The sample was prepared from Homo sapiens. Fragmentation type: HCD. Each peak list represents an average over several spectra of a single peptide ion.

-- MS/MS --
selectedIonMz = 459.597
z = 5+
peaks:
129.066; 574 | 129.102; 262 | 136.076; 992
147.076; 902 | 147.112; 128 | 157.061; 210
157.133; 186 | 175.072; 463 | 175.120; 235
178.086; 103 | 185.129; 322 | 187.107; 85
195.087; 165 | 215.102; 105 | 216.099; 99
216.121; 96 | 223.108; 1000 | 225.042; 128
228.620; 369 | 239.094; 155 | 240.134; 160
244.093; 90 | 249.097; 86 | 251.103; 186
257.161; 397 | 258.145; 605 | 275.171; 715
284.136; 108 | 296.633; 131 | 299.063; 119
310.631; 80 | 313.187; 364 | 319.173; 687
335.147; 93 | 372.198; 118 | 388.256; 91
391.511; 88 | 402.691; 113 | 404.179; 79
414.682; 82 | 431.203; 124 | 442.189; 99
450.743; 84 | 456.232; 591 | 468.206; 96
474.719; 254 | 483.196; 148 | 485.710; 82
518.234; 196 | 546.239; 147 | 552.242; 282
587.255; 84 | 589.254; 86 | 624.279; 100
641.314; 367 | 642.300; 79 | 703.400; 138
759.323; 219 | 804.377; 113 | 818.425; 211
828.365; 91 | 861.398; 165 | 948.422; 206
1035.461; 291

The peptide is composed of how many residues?
23 residues.

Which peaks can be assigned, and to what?
- y1+, 175.120
- y3+, 319.173
- y4+, 456.232
- y4++, 228.620
- y6+, 641.314
- y7+, 804.377
- y7++, 402.691
- y8+, 861.398
- y8++, 431.203
- y9+, 948.422
- y9++, 474.719
- y10+, 1035.461
- y10++, 518.234
- y11+++, 391.511
- y16++, 759.323
- y17+++, 552.242
- y22^5, 442.189
- b2+, 175.072
- y5-NH3++, 284.136
- y6-NH3+, 624.279
- b2-H2O+, 157.061
- b3-H2O+, 244.093
- a2+, 147.076
- int. HG, 195.087
- int. SQ, 216.099
- int. SY-CO, 223.108
- int. SY, 251.103
- immonium Y, 136.076

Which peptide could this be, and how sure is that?
SSSYSQHGSGSGHSSGYGQHGSR
How sure: 99%